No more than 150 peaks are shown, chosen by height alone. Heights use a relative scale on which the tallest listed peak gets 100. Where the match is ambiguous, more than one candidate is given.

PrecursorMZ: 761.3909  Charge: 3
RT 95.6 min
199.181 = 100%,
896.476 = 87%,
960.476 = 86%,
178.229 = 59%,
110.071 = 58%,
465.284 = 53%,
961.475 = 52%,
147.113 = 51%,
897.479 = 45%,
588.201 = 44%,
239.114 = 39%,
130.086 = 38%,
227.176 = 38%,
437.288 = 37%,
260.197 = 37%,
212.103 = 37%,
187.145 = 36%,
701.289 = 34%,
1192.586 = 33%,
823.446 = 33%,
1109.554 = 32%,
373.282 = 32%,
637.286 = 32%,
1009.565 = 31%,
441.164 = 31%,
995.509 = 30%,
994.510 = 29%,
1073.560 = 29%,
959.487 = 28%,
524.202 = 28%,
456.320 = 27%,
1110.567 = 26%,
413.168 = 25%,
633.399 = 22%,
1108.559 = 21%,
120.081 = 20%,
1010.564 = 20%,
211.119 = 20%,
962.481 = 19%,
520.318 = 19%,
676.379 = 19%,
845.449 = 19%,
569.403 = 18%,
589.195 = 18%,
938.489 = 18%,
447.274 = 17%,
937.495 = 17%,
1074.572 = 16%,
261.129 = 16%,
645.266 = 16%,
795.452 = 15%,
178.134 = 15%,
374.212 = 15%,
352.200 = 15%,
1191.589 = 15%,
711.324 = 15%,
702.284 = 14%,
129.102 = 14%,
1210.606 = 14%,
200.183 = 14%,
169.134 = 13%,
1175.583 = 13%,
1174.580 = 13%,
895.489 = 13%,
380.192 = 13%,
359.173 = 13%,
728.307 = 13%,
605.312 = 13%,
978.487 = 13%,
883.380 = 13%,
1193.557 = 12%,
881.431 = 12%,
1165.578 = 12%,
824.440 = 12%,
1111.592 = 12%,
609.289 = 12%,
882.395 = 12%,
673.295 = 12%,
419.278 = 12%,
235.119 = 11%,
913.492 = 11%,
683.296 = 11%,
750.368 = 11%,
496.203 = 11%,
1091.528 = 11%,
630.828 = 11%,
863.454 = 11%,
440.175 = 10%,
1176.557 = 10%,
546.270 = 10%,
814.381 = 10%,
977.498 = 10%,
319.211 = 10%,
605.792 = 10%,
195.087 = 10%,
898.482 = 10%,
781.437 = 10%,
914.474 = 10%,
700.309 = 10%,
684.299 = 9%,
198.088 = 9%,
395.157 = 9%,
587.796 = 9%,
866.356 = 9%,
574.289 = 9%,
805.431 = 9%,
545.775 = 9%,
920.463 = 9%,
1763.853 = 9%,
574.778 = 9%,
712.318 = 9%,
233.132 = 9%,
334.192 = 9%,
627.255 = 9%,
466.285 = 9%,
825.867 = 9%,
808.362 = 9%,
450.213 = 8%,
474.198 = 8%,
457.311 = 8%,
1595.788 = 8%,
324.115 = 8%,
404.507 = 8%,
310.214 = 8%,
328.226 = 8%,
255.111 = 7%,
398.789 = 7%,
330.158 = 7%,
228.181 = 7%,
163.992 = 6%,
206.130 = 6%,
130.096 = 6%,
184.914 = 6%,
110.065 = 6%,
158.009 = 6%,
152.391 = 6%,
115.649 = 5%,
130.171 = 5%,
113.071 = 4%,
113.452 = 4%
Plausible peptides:
* IITHPNFNGNTLDN[Ammonia-loss]DIM[Oxidation]LIK: 0.70
* another sequence or form: 0.30
Measured neutral mass: 2281.151 Da
Labelled peaks: y1 147.113, y2 260.197, y3 373.282, y3 2+ 187.145, y4 520.318, y5 633.399, y7 845.449, y8 960.476, y9 1073.560, b2 227.176, b3 328.226, b4 465.284, b6 676.379, b7 823.446, b8 937.495, b9 994.510, b10 1108.559, b11 2+ 605.312, y1-H2O 129.102, y1-NH3 130.086, y4-CH4SO 456.320, y5-CH4SO 569.403, y8-CH4SO 896.476, y9-CH4SO 1009.565, b3-H2O 310.214, b4-H2O 447.274, b7-H2O 805.431, b8-NH3 920.463, b9-NH3 977.498, b10-NH3 1091.528, b10-H2O 2+ 545.775, b10-NH3 2+ 546.270, b11-H2O 1191.589, b11-NH3 1192.586, a2 199.181, a4 437.288, a7 795.452, internal TH-CO 211.119, internal PN 212.103, internal IM[Oxidation]-CO 233.132, internal HP 235.119, internal TH 239.114, internal IM[Oxidation] 261.129, internal ITH 352.200, internal PNF 359.173, internal IM[Oxidation]L 374.212, internal LDN[Ammonia-loss]D 441.164, internal THPN 450.213, imm(H) 110.071, imm(F) 120.081, a2 isotope 200.183, b2 isotope 228.181, b4 isotope 466.285, y8-CH4SO isotope 897.479, y8-CH4SO 2nd isotope 898.482, y8 isotope 961.475, y8 2nd isotope 962.481, b9 isotope 995.509, y9-CH4SO isotope 1010.564, y9 isotope 1074.572

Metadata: Palaeoproteomic study of Late Middle Pleistocene teeth from two cave sites in southern China, covering fauna and hominin specimens, to test endogeneity of dental proteomes, estimate sex of hominin individuals from amelogenin peptides and assess phylogenetic placement. Enamel and dentine proteins were acid-extracted and analysed by LC-MS/MS, with extraction blanks included. Conditions of this sample: method: data-dependent acquisition. Protease for the digest: trypsin. Fragmentation used: HCD.